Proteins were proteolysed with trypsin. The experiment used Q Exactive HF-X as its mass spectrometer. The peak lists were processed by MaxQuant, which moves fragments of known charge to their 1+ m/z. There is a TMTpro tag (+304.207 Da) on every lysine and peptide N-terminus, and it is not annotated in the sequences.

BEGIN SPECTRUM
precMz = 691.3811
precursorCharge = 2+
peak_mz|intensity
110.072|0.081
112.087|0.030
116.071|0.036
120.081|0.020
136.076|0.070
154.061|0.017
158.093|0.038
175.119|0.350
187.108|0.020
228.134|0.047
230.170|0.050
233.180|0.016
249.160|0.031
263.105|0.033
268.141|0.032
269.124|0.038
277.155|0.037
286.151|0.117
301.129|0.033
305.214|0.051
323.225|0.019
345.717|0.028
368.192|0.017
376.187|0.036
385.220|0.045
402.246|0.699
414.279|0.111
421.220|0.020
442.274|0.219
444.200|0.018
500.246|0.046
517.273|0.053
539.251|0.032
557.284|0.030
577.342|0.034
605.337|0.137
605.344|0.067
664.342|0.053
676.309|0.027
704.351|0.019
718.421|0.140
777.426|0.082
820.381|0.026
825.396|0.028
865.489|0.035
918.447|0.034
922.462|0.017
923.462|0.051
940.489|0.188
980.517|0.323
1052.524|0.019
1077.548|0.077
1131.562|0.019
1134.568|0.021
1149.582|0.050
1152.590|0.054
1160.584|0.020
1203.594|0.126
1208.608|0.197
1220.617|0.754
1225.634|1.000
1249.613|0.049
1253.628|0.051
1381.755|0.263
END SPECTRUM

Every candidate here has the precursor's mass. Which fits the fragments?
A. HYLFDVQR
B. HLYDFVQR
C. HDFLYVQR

Candidate A.

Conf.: 99%
Fragment assignments: 402.246: y3, 175.119: y1, 980.517: b5, 1381.755: prec, 442.274: b1, 940.489: y7, 718.421: b3, 605.337: b2, 286.151: y2-NH3, 414.279: a1, 777.426: y6, 110.072: imm. H, 136.076: imm. Y, 517.273: y4, 664.342: y5, 923.462: y7-NH3, 305.214: intact tag, 228.134: int(VQ), 500.246: y4-NH3, 385.220: y3-NH3, 158.093: y1-NH3, 277.155: int(YL), 376.187: int(LFD), 865.489: b4, 577.342: a2, 263.105: int(FD), 539.251: int(YLFD), 249.160: int(YL-CO), 112.087: imm. R-NH3, 120.081: imm. F